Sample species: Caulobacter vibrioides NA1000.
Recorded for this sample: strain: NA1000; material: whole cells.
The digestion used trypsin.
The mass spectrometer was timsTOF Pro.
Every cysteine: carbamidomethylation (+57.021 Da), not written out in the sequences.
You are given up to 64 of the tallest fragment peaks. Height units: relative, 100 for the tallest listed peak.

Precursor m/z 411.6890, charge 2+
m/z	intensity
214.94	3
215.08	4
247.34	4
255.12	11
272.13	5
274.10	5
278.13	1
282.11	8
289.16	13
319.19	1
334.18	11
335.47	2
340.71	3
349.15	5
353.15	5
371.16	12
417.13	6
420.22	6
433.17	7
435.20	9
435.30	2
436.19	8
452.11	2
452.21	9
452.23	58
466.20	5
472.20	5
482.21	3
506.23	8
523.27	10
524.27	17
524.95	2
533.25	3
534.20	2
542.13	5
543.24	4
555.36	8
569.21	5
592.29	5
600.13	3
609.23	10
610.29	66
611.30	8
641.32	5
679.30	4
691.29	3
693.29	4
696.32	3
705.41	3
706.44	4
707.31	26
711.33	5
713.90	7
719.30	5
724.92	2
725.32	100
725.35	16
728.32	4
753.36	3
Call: PDSAYGGR (prob. 95%)
Modified residues: none; Chemical formula: C34H51N11O13; Calculated mass: 821.3668 Da; Precursor mass error: -4.0 ppm; Intensity explained: 58%; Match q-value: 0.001; Source protein: TonB-dependent receptor (CCNA_00028, A0A0H3C5S7); Organism: Caulobacter vibrioides; Observed mass: 821.363 Da; Cleavage: one end was not made by the enzyme; Stretches of unproven order: S3-A4, G6-R8
Fragment annotation: 725.32 = y(7); 610.29 = y(6); 452.23 = y(4); 707.31 = y(7)-H2O; 289.16 = y(3); 371.16 = b(4); 435.20 = y(4)-NH3; 506.23 = y(5)-NH3; 282.11 = b(3)-H2O; 592.29 = y(6)-H2O; 272.13 = y(3)-NH3; 349.15 = internal AYGG; 353.15 = b(4)-H2O; 274.10 = internal DSA